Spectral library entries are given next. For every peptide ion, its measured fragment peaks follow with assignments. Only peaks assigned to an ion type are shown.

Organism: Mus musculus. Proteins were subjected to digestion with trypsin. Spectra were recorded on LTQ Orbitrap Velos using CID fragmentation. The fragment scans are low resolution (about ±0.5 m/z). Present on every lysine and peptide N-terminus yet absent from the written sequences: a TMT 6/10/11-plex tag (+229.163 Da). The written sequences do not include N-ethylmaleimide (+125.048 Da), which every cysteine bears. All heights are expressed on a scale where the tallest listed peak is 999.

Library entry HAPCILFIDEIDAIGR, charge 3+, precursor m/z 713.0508
232.2 122 y2
416.3 157 y4
495.4 538 b6^2
531.3 292 y5
568.9 822 b7^2
625.4 373 b8^2
644.3 225 y6
682.9 399 b9^2
747.5 707 b10^2
773.4 148 y7
804.1 413 b11^2
861.5 438 b12^2
876.5 125 b5
888.4 559 y8
889.4 170 y8 13C
897.0 598 b13^2
953.5 999 b14^2
981.9 136 b15^2
989.4 151 b6
1001.5 290 y9
1148.5 178 y10
Confidence: 99%